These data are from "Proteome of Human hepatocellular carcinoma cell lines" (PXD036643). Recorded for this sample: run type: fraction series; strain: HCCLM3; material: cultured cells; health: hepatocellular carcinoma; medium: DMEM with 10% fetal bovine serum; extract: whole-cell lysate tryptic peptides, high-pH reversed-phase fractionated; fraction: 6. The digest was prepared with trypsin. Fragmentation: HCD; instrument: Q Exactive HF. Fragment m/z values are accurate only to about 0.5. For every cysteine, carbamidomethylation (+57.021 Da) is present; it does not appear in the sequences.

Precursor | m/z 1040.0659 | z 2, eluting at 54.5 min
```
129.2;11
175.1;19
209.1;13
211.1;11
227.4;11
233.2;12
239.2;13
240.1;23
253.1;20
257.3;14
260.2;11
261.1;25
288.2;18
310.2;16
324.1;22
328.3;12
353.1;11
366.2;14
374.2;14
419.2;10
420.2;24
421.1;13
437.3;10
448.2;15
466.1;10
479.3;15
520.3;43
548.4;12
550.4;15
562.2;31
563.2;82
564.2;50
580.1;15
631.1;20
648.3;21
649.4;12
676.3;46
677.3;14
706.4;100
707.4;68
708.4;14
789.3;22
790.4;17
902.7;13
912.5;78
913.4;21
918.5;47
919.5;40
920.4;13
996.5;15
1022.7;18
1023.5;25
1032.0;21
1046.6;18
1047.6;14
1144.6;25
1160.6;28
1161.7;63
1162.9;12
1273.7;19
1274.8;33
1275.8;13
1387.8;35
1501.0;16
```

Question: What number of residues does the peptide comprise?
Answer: 18 residues in total.

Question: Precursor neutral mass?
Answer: (m/z − 1.00728) × 2 = 2078.117 Da.

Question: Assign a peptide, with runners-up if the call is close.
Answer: QQAHDLLINKPDGTFLLR - confident

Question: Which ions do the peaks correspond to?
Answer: 175.1 = y1, 239.2 = b2-H2O, 240.1 = b2-NH3, 257.3 = b2, 288.2 = y2, 310.2 = b3-H2O, 328.3 = b3, 437.3 = a4, 448.2 = b4-NH3, 548.4 = y4, 562.2 = b5-H2O, 563.2 = b5-NH3, 649.4 = y5, 676.3 = b6-NH3, 677.3 = b6-NH3 isotope, 706.4 = y6, 912.5 = y16^2, 918.5 = y8, 1046.6 = y9, 1047.6 = y9 isotope, 1144.6 = b10-NH3, 1160.6 = y10, 1161.7 = b10, 1273.7 = y11

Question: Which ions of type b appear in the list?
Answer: b2, b3 and b10.

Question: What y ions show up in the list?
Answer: y1, y2, y4, y5, y6, y8, y9, y10, y11 and y16.

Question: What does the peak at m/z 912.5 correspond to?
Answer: m/z 912.5 is due to y16^2, that is, the last 16 residues (AHDLLINKPDGTFLLR), charge 2+.